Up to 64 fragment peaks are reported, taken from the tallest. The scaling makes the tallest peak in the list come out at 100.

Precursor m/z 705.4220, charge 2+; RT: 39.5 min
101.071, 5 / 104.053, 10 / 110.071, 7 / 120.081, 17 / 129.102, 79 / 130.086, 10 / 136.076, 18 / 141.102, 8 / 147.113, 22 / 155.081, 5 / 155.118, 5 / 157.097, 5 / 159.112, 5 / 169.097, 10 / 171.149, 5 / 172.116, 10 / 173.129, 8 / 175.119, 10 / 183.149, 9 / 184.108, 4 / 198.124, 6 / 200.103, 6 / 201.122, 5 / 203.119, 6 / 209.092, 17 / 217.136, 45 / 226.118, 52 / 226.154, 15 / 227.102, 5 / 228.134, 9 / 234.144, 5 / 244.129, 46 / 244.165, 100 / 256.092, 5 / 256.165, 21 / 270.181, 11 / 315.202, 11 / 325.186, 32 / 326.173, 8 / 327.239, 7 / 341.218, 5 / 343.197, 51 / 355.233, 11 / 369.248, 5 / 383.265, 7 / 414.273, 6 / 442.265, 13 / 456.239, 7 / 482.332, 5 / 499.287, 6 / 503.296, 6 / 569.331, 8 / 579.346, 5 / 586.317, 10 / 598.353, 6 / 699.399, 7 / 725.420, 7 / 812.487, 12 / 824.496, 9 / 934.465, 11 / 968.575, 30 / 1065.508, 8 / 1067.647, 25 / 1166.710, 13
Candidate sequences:
* DKVVGVLLNLDPK | 99%
Modified residues: none
Chemical formula: C64H112N16O19
Theoretical neutral mass: 1408.8290 Da
Backbone bonds with an ion: 9 of 12
From protein: B30.2/SPRY domain-containing protein (PCOR1329_LOCUS41587, A0ABN9TRU7)
Stretches of unproven order: D1-K2, N9-D11
Peak assignments: 129.102 -> y1-H2O, 130.086 -> y1-NH3, 147.113 -> y1, 157.097 -> VG internal, 226.118 -> b2-H2O, 226.154 -> y2-H2O, 227.102 -> b2-NH3, 228.134 -> LN internal, 244.129 -> b2, 244.165 -> y2, 256.165 -> VVG internal, 270.181 -> GVL internal, 315.202 -> a3, 325.186 -> b3-H2O, 326.173 -> b3-NH3, 327.239 -> KVV internal, 341.218 -> LLN internal, 343.197 -> b3, 355.233 -> VVGV internal, 369.248 -> VGVL internal, 383.265 -> GVLL internal, 414.273 -> a4, 442.265 -> b4, 499.287 -> b5, 586.317 -> y5, 598.353 -> b6, 699.399 -> y6, 812.487 -> y7, 968.575 -> y9, 1067.647 -> y10, 1166.710 -> y11

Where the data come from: The sample originates from Prorocentrum donghaiense. Sample details: material: cells (field phytoplankton); setting: coastal sea, dinoflagellate bloom area; extract: tryptic peptides, high-pH reversed-phase fraction. Proteins were cut into peptides with trypsin. How were the spectra acquired? On Q Exactive HF, using HCD.